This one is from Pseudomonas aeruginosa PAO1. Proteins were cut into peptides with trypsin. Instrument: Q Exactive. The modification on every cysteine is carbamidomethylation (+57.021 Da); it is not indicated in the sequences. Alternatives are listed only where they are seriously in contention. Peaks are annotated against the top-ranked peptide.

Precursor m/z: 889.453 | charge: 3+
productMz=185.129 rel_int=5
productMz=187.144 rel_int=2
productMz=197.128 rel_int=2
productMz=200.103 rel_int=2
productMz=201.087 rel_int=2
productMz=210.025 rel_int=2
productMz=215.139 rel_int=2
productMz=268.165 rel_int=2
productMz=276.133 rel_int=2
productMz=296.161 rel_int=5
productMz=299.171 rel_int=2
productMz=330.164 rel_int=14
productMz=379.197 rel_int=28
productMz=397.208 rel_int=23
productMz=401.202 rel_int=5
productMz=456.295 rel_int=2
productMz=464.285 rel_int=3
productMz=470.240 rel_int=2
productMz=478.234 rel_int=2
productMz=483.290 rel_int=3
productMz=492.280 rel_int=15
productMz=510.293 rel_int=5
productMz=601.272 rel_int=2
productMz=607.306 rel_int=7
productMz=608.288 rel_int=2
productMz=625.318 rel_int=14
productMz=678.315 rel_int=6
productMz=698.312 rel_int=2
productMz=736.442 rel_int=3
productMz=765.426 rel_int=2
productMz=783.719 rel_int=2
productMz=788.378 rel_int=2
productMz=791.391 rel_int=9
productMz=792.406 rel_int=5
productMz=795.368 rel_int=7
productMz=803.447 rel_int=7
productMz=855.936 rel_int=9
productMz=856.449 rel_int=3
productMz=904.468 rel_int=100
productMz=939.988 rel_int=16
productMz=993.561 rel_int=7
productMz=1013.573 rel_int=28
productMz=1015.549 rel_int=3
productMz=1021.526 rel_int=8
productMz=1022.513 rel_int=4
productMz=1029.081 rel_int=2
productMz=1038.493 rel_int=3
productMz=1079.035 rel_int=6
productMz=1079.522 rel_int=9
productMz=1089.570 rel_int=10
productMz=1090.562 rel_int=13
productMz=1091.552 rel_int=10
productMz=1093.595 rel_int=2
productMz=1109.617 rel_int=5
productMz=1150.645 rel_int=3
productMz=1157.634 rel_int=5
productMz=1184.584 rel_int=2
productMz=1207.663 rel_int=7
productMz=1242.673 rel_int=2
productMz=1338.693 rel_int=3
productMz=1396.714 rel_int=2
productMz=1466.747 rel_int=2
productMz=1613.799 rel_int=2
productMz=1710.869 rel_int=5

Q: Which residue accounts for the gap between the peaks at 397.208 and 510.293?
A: Here the gap is 113.085, a match for leucine or isoleucine (L/I) with its residue mass of 113.084.

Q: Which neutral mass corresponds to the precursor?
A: The neutral mass is 2665.337 Da, from (m/z − 1.00728) × 3.

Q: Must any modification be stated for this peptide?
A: Yes, the following: cyclisation to pyroglutamate on the N-terminus.

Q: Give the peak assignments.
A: 803.447 y7; 1013.573 y9; 1150.645 y10; 1207.663 y11; 1338.693 y12; 1466.747 y13; 1613.799 y14; 1710.869 y15; 855.936 y15 2+; 904.468 y16 2+; 939.988 y17 2+; 1021.526 y18 2+; 1079.035 y19 2+; 296.161 b3; 397.208 b4; 510.293 b5; 625.318 b6; 788.378 b7; 379.197 b4-H2O; 492.280 b5-H2O; 607.306 b6-H2O; 608.288 b6-NH3; 197.128 a2; 268.165 a3; 185.129 internal-IA; 187.144 internal-TL-CO; 215.139 internal-TL; 276.133 internal-FQ; 330.164 internal-TLD; 401.202 internal-ATLD; 470.240 internal-PPFQ

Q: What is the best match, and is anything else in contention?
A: {"[-17.0265]-QIATLDYAPPFQMGHPLPFELAAR": "very high"}

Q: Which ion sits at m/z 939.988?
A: The peak at m/z 939.988 belongs to y17 2+, i.e. the last 17 residues (APPFQMGHPLPFELAAR), charge 2+.

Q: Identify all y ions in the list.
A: y7, y9, y10, y11, y12, y13, y14, y15, y16, y17, y18 and y19.

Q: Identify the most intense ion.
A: That's y16 2+ at m/z 904.468, in other words the last 16 residues (PPFQMGHPLPFELAAR), charge 2+.

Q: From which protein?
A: Probable pyridoxal-dependent aminotransferase (PA5313, Q9HTP1), residues 74 to 97.